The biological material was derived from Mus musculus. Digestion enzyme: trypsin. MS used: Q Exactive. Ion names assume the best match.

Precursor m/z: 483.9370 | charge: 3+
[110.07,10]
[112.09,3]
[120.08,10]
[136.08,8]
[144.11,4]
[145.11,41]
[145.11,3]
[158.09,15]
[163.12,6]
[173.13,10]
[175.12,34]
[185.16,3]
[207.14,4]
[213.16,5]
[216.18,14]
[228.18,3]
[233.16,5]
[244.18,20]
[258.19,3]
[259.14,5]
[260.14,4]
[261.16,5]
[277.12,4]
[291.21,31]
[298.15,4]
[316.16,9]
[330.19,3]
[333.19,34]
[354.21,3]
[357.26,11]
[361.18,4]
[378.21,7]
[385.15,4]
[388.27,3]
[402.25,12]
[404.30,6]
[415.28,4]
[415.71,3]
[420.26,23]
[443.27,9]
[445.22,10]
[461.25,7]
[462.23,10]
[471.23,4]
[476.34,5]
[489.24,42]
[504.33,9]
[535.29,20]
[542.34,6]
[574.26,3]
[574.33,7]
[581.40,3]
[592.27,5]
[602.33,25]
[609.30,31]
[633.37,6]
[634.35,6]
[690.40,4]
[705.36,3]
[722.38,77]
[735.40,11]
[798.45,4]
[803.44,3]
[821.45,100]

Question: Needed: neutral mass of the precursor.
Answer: 1448.789 Da, calculated as (m/z − 1.00728) × 3.

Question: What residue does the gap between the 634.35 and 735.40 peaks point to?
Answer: Subtraction gives 101.05, which matches the residue mass of threonine (T) (101.05).

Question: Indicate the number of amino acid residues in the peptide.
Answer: The peptide has 10 residues.

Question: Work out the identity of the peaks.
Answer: 291.21: y1, 420.26: y2, 535.29: y3, 634.35: y4, 735.40: y5, 260.14: b1, 361.18: b2, 489.24: b3, 602.33: b4, 402.25: y2-H2O, 259.14: y3-H2O(2+), 471.23: b3-H2O, 798.45: b6-H2O, 333.19: a2, 461.25: a3, 574.33: a4, 145.11: tag ion

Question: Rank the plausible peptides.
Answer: [iTRAQ4plex]-DTQLITVDEK[iTRAQ4plex] 99%

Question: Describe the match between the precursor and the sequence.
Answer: Theoretical m/z 483.9395; mass error -5.1 ppm.

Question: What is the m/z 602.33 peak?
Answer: At m/z 602.33: b4, corresponding to the first 4 residues (DTQL), charge 1+.

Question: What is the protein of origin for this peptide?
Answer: NADH dehydrogenase [ubiquinone] iron-sulfur protein 4, mitochondrial (Ndufs4, Q9CXZ1), residues 49 to 58.

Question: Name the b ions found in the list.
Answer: b1, b2, b3 and b4.